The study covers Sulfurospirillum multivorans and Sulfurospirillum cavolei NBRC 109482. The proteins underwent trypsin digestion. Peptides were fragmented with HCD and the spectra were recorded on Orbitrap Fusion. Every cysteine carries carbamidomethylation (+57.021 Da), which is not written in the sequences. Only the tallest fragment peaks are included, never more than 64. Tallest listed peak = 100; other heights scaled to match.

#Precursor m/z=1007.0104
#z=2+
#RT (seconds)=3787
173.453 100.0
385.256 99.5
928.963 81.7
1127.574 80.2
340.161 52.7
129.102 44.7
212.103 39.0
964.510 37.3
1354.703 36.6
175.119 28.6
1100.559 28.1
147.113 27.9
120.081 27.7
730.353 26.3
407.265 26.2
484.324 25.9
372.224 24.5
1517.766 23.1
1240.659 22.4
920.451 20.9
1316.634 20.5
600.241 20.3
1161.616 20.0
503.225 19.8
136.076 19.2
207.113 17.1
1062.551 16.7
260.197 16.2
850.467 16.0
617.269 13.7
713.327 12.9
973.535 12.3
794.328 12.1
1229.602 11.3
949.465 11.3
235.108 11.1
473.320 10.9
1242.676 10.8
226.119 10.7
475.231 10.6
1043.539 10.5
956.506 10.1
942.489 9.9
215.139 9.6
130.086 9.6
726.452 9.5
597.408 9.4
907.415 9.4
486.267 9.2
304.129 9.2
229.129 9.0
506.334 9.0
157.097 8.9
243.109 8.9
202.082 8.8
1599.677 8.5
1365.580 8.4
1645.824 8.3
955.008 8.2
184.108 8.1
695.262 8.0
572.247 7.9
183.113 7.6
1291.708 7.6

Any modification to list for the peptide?
No.

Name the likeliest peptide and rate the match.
{"GVPNQYNIYNTQDVFLK": "99%"}

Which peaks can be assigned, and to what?
120.081 immonium F, 129.102 a(2), 130.086 y(1)-NH3, 136.076 immonium Y, 147.113 y(1), 157.097 b(2), 260.197 y(2), 340.161 internal PNQ, 407.265 y(3), 503.225 internal PNQY, 506.334 y(4), 617.269 internal PNQYN, 730.353 internal PNQYNI, 850.467 y(7), 920.451 y(15)-NH3 2+, 928.963 y(15) 2+, 964.510 y(8), 1127.574 y(9), 1240.659 y(10), 1354.703 y(11), 1517.766 y(12), 1645.824 y(13)
Apparently also in the isolation window: ITNYKAEELVVAEENSEGSDDEIVPIR (3+, m/z 1007.16): 175.119 y(1), 215.139 b(2), 385.256 y(3), 484.324 y(4), 597.408 y(5), 726.452 y(6), 949.465 b(8), 956.506 y(8), 1043.539 y(9), 1062.551 b(9), 1100.559 y(10), 1161.616 b(10), 1229.602 y(11), 1316.634 y(12)